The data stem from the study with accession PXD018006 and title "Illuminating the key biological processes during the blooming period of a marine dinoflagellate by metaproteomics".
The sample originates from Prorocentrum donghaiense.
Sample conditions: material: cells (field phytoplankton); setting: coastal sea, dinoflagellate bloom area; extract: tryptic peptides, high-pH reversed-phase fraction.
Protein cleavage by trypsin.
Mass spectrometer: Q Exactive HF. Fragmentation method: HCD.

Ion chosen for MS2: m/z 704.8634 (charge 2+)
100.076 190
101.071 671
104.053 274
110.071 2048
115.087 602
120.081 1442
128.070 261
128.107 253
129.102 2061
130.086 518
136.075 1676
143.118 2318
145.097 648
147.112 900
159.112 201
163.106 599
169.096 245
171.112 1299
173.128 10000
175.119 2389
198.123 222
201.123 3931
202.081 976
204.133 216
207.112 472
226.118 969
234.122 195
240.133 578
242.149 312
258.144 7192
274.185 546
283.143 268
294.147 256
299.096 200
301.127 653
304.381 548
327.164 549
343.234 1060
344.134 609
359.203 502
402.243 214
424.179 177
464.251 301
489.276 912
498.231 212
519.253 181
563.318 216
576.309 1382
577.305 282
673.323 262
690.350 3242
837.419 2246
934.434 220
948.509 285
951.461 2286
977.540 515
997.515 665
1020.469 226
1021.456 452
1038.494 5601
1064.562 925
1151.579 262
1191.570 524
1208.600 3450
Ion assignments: 175.12 y1 +R; 274.19 y2 +V; 402.24 y3 +Q; 489.28 y4 +S; 576.31 y5 +S; 690.35 y6 +N; 837.42 y7 +F; 951.46 y8 +N; 1038.49 y9 +S; 1151.58 y10 +L; 1208.60 y11 +G; 201.12 b2 +SI; 258.14 b3 +G; 673.32 y6-NH3; 934.43 y8-NH3; 1191.57 y11-NH3; 240.13 b3-H2O; 173.13 a2; 143.12 internal-IG-CO; 171.11 internal-IG; 202.08 internal-SN; 101.07 immonium Q; 120.08 immonium F
ID: SIGLSNFNSSQVR (prob. 0.99)
Modified residues: none; Chemical formula: C59H97N19O21; Calculated mass: 1407.7106 Da; Mass error: +1.1 ppm; Share of listed intensity explained: 70%; Backbone bonds with an ion: 11 of 12; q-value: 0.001; Protein: NADP-dependent oxidoreductase domain-containing protein (PCOR1329_LOCUS72165, A0ABN9X3A0); Observed mass: 1407.712 Da; Order taken from the database: S1-I2